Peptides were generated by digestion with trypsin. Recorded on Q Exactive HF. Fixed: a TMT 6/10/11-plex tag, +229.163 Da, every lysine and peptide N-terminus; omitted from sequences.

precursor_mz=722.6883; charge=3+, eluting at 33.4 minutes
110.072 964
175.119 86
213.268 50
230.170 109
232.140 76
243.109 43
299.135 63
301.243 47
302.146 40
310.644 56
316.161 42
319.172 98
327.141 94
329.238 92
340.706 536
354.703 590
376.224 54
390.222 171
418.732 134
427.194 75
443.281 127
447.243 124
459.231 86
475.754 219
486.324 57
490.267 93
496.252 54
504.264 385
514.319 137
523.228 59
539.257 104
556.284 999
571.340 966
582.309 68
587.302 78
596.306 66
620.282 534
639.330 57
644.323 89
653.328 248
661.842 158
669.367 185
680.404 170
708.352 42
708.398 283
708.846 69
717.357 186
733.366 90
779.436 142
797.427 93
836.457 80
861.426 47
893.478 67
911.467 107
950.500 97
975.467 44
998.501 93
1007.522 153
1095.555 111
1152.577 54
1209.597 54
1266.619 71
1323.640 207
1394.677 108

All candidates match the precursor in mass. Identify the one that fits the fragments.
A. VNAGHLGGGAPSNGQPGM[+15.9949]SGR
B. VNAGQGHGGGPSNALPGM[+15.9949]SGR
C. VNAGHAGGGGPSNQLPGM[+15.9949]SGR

C, namely VNAGHAGGGGPSNQLPGM[+15.9949]SGR. Per candidate, the matched b and y ions number 12 for A, 18 for B and 28 for C.

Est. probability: 0.99
Peak assignments: 110.072 [immonium H], 175.119 [y1], 230.170 [tag ion], 232.140 [y2], 243.109 [int(NQ)], 299.135 [int(PSN)], 301.243 [a1], 302.146 [y3-17], 310.644 [y6^2], 319.172 [y3], 329.238 [b1], 354.703 [b5^2], 390.222 [b6^2], 418.732 [b7^2], 427.194 [int(PSNQ)], 443.281 [b2], 447.243 [b8^2], 459.231 [y5-64], 475.754 [b9^2], 486.324 [a3], 504.264 [b10^2], 514.319 [b3], 523.228 [y5], 556.284 [y6-64], 571.340 [b4], 587.302 [b12-18^2], 596.306 [b12^2], 620.282 [y6], 644.323 [b13-18^2], 653.328 [b13^2], 669.367 [y7-64], 680.404 [a5], 708.352 [b14-18^2], 708.398 [b5], 708.846 [b14-17^2], 717.357 [b14^2], 733.366 [y7], 779.436 [b6], 797.427 [y8-64], 836.457 [b7], 861.426 [y8], 893.478 [b8], 911.467 [y9-64], 950.500 [b9], 975.467 [y9], 998.501 [y10-64], 1007.522 [b10], 1095.555 [y11-64], 1152.577 [y12-64], 1209.597 [y13-64], 1266.619 [y14-64], 1323.640 [y15-64], 1394.677 [y16-64]